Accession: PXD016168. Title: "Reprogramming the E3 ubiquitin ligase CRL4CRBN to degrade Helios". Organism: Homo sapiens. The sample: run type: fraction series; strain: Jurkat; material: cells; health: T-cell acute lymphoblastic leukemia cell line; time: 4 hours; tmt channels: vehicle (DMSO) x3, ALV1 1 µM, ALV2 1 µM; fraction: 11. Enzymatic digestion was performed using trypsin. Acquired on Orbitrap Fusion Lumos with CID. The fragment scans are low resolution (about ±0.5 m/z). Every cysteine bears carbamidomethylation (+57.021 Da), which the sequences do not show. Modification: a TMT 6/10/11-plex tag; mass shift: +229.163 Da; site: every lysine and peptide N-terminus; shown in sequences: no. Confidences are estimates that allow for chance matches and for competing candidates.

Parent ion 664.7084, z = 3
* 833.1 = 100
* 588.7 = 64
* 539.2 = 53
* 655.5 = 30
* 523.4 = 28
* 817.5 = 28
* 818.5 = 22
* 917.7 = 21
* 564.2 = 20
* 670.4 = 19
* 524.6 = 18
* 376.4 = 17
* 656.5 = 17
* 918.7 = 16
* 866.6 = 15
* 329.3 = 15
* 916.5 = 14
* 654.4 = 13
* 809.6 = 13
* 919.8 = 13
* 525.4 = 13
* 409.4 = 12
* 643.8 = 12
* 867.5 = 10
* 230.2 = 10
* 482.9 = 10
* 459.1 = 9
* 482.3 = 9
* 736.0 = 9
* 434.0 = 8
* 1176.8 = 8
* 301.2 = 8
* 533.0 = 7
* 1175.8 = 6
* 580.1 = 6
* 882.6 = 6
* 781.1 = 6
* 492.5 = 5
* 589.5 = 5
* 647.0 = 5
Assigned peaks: 376.4 [y1 +K]; 523.4 [y2 +M[Oxidation]]; 654.4 [y3 +M]; 817.5 [y4 +Y]; 409.4 [y4++]; 916.5 [y5 +V]; 459.1 [y5++]; 564.2 [y7++ +PI]; 655.5 [b4]; 866.6 [b6 +PN]; 434.0 [b6++]; 482.3 [b7++ +P]; 539.2 [b8++ +I]; 1175.8 [b9 +V]; 588.7 [b9++]; 656.5 [b4 13C]; 867.5 [b6 13C]
Assignment: TPVQPNPIVYMM[Oxidation]K
P(correct): 0.90
Next best: TPVQPNPIVYM[Oxidation]MK (0.05)
Localization is not certain.
Modified residues: oxidation on M12; Formula: C85[13C]8H152N18[15N]2O23S2; Calculated monoisotopic mass: 1991.0990 Da; Bond coverage: 8 of 12; Protein match: NADH dehydrogenase [ubiquinone] 1 beta subcomplex subunit 10 (NDUFB10, O96000); Taxon: Homo sapiens